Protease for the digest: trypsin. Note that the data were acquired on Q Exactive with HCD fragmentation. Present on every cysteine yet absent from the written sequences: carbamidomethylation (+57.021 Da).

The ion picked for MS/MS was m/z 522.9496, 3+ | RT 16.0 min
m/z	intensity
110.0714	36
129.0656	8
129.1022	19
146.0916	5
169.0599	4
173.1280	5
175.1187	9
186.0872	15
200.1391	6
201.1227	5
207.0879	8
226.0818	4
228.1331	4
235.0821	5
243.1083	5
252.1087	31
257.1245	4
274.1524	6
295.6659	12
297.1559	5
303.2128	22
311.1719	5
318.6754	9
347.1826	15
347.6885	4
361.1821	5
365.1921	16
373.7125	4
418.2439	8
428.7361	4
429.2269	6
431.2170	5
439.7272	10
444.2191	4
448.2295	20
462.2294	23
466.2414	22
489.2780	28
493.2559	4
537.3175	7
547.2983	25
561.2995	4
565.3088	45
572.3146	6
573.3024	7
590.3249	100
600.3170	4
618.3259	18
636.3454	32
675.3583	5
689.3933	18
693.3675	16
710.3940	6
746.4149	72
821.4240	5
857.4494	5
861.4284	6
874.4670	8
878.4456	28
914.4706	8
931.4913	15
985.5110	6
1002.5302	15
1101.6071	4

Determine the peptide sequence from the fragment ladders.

The 3+ precursor ion, m/z 522.9496, has neutral mass 1565.827 Da.

With water plus a proton (19.018) as the starting point, the y ladder from the C-terminus reads:
y2 303.2128: +284.1950 = a gap, perhaps K + R
y3 418.2439: +115.0311 = D
y4 489.2780: +71.0341 = A
y5 590.3249: +101.0469 = T
y6 689.3933: +99.0684 = V
y7 746.4149: +57.0216 = G
y8 874.4670: +128.0521 = Q
y9 931.4913: +57.0243 = G
y10 1002.5302: +71.0389 = A
y11 1101.6071: +99.0769 = V
Between the last y ion and the whole peptide (MH+): 465.23 = residues left unassigned

From the N-terminus, the b series, with one proton (1.007) as its origin:
b2 252.1087: +251.1014 = a gap, perhaps H + N
b3 365.1921: +113.0834 = L/I
b4 466.2414: +101.0493 = T
b5 565.3088: +99.0674 = V
b6 636.3454: +71.0366 = A
b7 693.3675: +57.0221 = G
b8 821.4240: +128.0565 = Q
b9 878.4456: +57.0216 = G

Putting the steps together: <gap 251.1014>LTVAGQGVTAD<gap 284.1950>. This is not a full sequence. I and L are not distinguished.

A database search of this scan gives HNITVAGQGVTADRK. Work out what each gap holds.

251.1014 = HN (calculated 251.102)
284.1950 = RK (calculated 284.196)
Peptide mass: 1565.827 Da (calculated).

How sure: 99%
Explained peaks: 590.3249 -> y5; 746.4149 -> y7; 565.3088 -> b5; 110.0714 -> immonium H; 636.3454 -> b6; 252.1087 -> b2; 489.2780 -> y4; 878.4456 -> b9; 547.2983 -> b5-H2O; 303.2128 -> y2; 466.2414 -> b4; 448.2295 -> b4-H2O; 129.1022 -> y1-H2O; 689.3933 -> y6; 693.3675 -> b7; 365.1921 -> b3; 186.0872 -> internal GQ; 931.4913 -> y9; 1002.5302 -> y10; 295.6659 -> y5++; 439.7272 -> b9++; 318.6754 -> b6++; 129.0656 -> internal AG; 914.4706 -> y9-NH3; 418.2439 -> y3; 874.4670 -> y8; 573.3024 -> y5-NH3; 537.3175 -> a5; 274.1524 -> b5-H2O++; 861.4284 -> b9-NH3; 429.2269 -> y8-NH3++; 572.3146 -> y5-H2O; 985.5110 -> y10-NH3; 200.1391 -> internal NI-CO; 857.4494 -> y8-NH3; 675.3583 -> b7-H2O; 821.4240 -> b8; 431.2170 -> b9-NH3++; 201.1227 -> internal TV; 173.1280 -> internal TV-CO; 243.1083 -> internal GQG; 235.0821 -> b2-NH3; 228.1331 -> internal NI; 428.7361 -> y8-H2O++; 257.1245 -> internal AGQ; 444.2191 -> internal TADR; 493.2559 -> y10-NH3++; 373.7125 -> y7++; 1101.6071 -> y11